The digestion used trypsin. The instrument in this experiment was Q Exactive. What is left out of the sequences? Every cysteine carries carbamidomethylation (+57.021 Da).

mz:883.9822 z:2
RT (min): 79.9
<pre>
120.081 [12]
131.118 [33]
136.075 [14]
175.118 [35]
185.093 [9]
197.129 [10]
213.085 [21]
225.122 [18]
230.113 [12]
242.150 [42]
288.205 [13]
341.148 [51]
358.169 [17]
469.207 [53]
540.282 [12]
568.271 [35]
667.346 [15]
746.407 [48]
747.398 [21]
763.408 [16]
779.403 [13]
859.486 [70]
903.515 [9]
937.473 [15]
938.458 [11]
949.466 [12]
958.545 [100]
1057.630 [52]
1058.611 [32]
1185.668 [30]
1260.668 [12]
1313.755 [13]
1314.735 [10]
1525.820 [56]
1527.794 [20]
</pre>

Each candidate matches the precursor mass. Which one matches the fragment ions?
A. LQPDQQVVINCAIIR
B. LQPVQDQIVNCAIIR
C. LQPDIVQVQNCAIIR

A

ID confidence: high, 99%
Peak identities:
y8 958.545
y7 859.486
y13 1525.820
int QPDQ 469.207
y9 1057.630
int QPD 341.148
y6 746.407
b2 242.150
y1 175.118
int PDQQV 568.271
y10 1185.668
int PD 213.085
b2-NH3 225.122
y13^2 763.408
int PDQQVV 667.346
y2 288.205
y11 1313.755
int PD-CO 185.093